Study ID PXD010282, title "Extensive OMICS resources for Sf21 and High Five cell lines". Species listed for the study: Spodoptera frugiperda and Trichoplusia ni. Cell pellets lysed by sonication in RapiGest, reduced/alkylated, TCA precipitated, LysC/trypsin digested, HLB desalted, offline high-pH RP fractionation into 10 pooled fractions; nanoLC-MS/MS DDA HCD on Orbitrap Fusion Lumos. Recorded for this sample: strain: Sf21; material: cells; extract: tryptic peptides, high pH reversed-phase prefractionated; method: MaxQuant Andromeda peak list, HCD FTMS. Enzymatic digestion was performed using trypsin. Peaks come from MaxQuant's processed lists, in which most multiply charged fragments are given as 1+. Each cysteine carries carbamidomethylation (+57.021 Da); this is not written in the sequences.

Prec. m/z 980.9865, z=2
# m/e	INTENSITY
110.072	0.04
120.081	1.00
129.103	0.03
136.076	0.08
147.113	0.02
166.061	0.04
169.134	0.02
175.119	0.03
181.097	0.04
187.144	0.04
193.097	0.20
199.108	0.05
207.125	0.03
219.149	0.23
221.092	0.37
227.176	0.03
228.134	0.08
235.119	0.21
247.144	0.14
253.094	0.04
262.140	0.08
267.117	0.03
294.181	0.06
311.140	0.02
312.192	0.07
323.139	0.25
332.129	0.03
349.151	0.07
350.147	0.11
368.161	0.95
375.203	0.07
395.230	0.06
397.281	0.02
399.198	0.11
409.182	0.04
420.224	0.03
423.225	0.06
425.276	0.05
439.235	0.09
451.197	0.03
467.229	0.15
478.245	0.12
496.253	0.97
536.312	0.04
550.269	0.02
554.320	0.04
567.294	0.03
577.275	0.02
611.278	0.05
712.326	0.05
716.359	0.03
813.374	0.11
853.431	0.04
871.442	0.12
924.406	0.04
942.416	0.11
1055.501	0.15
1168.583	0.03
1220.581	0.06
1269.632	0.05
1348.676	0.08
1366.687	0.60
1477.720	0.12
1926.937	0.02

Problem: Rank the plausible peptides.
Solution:
  GYFVQPTIIETTDPHDK: secure, 99%

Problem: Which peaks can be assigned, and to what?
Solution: 110.072 (immonium H); 120.081 (immonium F); 129.103 (y1-H2O); 136.076 (immonium Y); 147.113 (y1); 181.097 (internal PT-H2O); 193.097 (a2); 199.108 (internal PT); 207.125 (internal PH-CO); 219.149 (internal FV-CO); 221.092 (b2); 227.176 (internal II); 228.134 (internal VQ); 235.119 (internal PH); 247.144 (internal FV); 253.094 (internal HD); 262.140 (y2); 294.181 (internal PTI-H2O); 311.140 (internal YF); 312.192 (internal PTI); 350.147 (b3-H2O); 368.161 (b3); 375.203 (internal FVQ); 399.198 (y3); 425.276 (internal PTII); 439.235 (a4); 451.197 (internal TDPH); 467.229 (b4); 478.245 (y4-H2O); 496.253 (y4); 554.320 (internal PTIIE); 577.275 (b5-H2O); 611.278 (y5); 712.326 (y6); 813.374 (y7); 924.406 (y8-H2O); 942.416 (y8); 1055.501 (y9); 1168.583 (y10); 1269.632 (y11); 1348.676 (y12-H2O); 1366.687 (y12); 1477.720 (y13-NH3)